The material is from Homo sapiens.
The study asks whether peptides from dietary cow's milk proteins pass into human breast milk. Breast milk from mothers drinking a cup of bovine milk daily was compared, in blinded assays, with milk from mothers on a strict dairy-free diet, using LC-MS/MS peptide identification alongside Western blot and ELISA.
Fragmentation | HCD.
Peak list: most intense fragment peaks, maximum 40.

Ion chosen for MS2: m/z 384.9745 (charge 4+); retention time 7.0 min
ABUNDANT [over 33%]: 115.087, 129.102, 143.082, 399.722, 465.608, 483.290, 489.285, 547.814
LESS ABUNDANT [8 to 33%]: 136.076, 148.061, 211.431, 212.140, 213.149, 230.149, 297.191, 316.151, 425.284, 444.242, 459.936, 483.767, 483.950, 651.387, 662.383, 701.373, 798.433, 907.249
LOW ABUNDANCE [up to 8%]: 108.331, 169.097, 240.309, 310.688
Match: AAATKKPAPEKKPAE
Confidence in the match: 99%
Mass error: +1.1 ppm
Share of listed intensity explained: 76%
Cleavages seen: 10 of 14
From protein: Large ribosomal subunit protein uL4 (RPL4, P36578)
Position in protein: 401-415
Observed mass: 1535.869 Da
What each peak is:
  115.087 a2
  143.082 b2
  148.061 y1
  169.097 internal-PA
  212.140 internal-TK-H2O
  230.149 internal-TK
  297.191 internal-KPA
  316.151 y3
  399.722 y7^2+
  425.284 internal-KKPA
  444.242 y4
  465.608 y13^3+
  483.290 internal-PEKK
  483.767 y9^2+
  489.285 y14^3+
  547.814 y10^2+
  651.387 b7-NH3
  662.383 y12^2+
  701.373 y6
  798.433 y7